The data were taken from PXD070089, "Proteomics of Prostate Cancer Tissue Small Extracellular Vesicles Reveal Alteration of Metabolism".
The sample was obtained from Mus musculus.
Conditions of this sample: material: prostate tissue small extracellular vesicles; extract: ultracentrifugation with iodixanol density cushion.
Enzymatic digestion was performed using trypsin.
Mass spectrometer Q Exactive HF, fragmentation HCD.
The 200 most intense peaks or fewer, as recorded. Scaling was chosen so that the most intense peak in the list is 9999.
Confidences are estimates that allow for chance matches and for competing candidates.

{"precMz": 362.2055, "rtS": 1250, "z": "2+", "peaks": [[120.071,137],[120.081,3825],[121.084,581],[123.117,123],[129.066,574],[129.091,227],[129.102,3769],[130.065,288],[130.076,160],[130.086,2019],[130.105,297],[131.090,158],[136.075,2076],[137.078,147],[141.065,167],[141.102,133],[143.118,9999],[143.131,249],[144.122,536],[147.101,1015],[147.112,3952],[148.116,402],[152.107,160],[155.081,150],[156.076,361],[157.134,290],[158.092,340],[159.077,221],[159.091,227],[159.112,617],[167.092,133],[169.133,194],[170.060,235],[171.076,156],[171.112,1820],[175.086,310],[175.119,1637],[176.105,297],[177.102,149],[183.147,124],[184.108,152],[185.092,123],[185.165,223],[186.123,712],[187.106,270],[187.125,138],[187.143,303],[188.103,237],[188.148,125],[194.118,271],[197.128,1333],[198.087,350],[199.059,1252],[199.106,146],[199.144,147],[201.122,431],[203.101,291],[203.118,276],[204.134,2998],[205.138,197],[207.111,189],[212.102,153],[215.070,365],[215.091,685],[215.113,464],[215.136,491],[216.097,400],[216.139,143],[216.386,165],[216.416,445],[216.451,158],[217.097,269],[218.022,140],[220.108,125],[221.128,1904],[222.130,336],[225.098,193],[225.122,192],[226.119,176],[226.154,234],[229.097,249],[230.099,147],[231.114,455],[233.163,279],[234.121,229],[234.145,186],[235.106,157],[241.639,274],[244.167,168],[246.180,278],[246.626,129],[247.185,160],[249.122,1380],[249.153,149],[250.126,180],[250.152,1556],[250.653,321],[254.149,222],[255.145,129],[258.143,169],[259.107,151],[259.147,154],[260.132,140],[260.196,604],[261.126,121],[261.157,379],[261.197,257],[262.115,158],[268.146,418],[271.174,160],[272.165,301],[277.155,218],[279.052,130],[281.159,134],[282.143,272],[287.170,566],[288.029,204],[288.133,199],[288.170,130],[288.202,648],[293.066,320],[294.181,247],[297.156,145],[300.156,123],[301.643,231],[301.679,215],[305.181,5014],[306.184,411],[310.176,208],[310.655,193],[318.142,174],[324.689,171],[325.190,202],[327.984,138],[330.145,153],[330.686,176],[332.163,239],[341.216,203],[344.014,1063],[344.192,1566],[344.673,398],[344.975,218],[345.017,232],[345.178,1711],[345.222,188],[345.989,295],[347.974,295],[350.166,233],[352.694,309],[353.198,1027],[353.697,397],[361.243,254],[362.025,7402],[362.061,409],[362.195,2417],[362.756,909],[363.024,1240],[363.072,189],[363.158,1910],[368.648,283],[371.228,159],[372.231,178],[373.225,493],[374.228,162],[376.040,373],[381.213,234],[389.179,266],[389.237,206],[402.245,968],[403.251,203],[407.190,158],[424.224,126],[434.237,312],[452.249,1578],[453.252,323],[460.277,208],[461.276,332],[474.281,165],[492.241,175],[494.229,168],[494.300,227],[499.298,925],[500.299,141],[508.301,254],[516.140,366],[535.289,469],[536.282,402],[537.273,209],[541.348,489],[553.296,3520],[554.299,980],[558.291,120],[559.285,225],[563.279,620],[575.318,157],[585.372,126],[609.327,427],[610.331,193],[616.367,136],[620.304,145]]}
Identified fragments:
* 143.118 = a2+
* 305.181 = y3+
* 147.112 = y1+
* 120.081 = immonium F
* 129.102 = y1-H2O+
* 553.296 = y5+
* 204.134 = y2+
* 130.086 = y1-NH3+
* 221.128 = internal TF-CO
* 171.112 = b2+
* 452.249 = y4+
* 249.122 = internal TF
* 353.198 = precursor-H2O++
* 554.299 = y5+ iso1
* 186.123 = y2-H2O+
* 121.084 = immonium F iso1
* 287.170 = y3-H2O+
* 144.122 = a2+ iso1
* 535.289 = y5-H2O+
* 231.114 = internal TF-H2O
* 268.146 = y5-H2O++
* 306.184 = y3+ iso1
* 148.116 = y1+ iso1
* 353.697 = precursor-H2O++ iso1
* 222.130 = internal TF-CO iso1
* 453.252 = y4+ iso1
* 434.237 = y4-H2O+
* 187.106 = y2-NH3+
* 559.285 = b6-H2O+
* 254.149 = b3-H2O+
* 159.077 = internal TG
* 277.155 = y5++
* 205.138 = y2+ iso1
* 250.126 = internal TF iso1
* 324.689 = y6-H2O++
* 244.167 = a3+
* 141.065 = internal TG-H2O
* 407.190 = internal TFTG
* 131.090 = y1-NH3+ iso1
* 187.125 = y2-H2O+ iso1
* 288.170 = y3-H2O+ iso1
Top hit: GLTFTGK (95%)
PTMs: none
Precursor mass error: +0.2 ppm
Bonds covered: 5 of 6
From protein: Collagen alpha-5(VI) chain (Col6a5, A6H584)
Neutral mass: 722.396 Da